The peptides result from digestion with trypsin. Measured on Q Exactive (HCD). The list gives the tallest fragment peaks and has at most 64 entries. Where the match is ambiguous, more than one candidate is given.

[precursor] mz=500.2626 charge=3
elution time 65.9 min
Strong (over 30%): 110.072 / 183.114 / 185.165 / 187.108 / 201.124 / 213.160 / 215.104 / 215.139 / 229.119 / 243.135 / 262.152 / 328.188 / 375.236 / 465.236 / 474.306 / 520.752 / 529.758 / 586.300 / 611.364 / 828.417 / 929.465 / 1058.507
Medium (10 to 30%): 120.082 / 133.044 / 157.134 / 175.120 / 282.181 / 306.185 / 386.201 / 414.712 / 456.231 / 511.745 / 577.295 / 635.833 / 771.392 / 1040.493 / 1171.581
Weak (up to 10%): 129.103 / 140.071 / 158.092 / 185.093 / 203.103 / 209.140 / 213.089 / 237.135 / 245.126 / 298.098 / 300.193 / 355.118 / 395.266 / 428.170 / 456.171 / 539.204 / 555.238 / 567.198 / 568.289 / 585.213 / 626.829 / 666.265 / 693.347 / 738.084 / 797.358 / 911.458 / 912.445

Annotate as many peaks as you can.
* 175.120 = y1
* 262.152 = y2
* 375.236 = y3
* 474.306 = y4
* 611.364 = y5
* 306.185 = y5^2+
* 771.392 = y6
* 386.201 = y6^2+
* 828.417 = y7
* 414.712 = y7^2+
* 929.465 = y8
* 465.236 = y8^2+
* 1058.507 = y9
* 529.758 = y9^2+
* 586.300 = y10^2+
* 635.833 = y11^2+
* 693.347 = y12^2+
* 229.119 = b2
* 328.188 = b3
* 158.092 = y1-NH3
* 245.126 = y2-NH3
* 911.458 = y8-H2O
* 912.445 = y8-NH3
* 456.231 = y8-H2O^2+
* 1040.493 = y9-H2O
* 520.752 = y9-H2O^2+
* 577.295 = y10-H2O^2+
* 626.829 = y11-H2O^2+
* 201.124 = a2
* 300.193 = a3
* 185.165 = VL-CO internal
* 187.108 = DV-CO internal
* 209.140 = HV-CO internal
* 213.160 = VL internal
* 215.104 = DV internal
* 215.139 = LE-CO internal
* 237.135 = HV internal
* 243.135 = LE internal
* 298.098 = C[+57.0215]H internal
* 355.118 = GC[+57.0215]H internal
* 456.171 = TGC[+57.0215]H internal
* 110.072 = imm(H)
* 133.044 = imm(C(cam))

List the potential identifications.
LDVLETGC[+57.0215]HVLSR
How sure: 99%

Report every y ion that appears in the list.
y1, y2, y3, y4, y5, y6, y7, y8, y9, y10, y11 and y12.

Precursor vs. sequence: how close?
The m/z calculates to 500.2609, so the error is +3.3 ppm.

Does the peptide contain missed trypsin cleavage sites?
No.

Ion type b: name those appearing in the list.
b2 and b3.